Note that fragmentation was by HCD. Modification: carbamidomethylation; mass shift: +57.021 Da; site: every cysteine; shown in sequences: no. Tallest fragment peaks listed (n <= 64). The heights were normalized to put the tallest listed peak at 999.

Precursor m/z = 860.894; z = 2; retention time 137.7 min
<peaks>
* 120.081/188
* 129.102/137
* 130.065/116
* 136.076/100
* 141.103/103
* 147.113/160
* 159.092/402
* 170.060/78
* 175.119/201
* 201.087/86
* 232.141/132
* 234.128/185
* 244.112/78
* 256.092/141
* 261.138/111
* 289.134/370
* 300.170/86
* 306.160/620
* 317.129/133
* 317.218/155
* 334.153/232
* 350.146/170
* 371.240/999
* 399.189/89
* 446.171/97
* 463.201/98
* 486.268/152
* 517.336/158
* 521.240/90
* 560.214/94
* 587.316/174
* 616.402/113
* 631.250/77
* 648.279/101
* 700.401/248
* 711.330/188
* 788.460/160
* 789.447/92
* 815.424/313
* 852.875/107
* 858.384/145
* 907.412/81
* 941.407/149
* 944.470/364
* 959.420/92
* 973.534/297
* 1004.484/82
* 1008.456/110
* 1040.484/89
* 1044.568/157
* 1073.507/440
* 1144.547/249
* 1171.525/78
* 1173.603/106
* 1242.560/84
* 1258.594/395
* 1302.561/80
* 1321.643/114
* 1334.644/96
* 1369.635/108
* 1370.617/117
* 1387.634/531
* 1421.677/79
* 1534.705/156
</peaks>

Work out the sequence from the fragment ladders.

Precursor neutral mass is 1719.773 Da (m/z 860.894, charge state 2+).

The y ladder begins at 19.018 (water plus a proton) and is read from the C-terminus:
y1 175.119: +156.101 = R
y3 371.240: +196.121 = a gap that could be P + V
y4 486.268: +115.028 = D
y5 587.316: +101.048 = T
y6 700.401: +113.085 = L/I
y7 815.424: +115.023 = D
y8 944.470: +129.046 = E
y9 1073.507: +129.037 = E
y10 1144.547: +71.040 = A
y11 1258.594: +114.047 = N
y12 1387.634: +129.040 = E
y13 1534.705: +147.071 = F
Remaining mass between the last y ion and MH+: 186.08 = W

Beginning at a proton (1.007), read the b ions from the N-terminus:
b2 334.153: +333.146 = a gap that could be F + W
b3 463.201: +129.048 = E
b5 648.279: +185.078 = a gap that could be A + N, or G + Q

So far the sequence reads WFENAEEDLTD[196.121 Da]R, with masses in place of the unread parts. Each L may be isoleucine.

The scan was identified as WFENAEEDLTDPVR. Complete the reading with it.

196.121: PV, 196.121 by calculation
Its calculated mass is 1719.774 Da, and the precursor gives 1719.773.

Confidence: very high, 99%
Interpreted peaks: {"y1": 175.119, "y3": 371.240, "y4": 486.268, "y5": 587.316, "y6": 700.401, "y7": 815.424, "y8": 944.470, "y9": 1073.507, "y10": 1144.547, "y11": 1258.594, "y12": 1387.634, "y13": 1534.705, "b2": 334.153, "b3": 463.201, "b5": 648.279, "y12-H2O": 1369.635, "y12-NH3": 1370.617, "b4-NH3": 560.214, "b5-NH3": 631.250, "a2": 306.160, "int. AE": 201.087, "immonium F": 120.081, "immonium W": 159.092}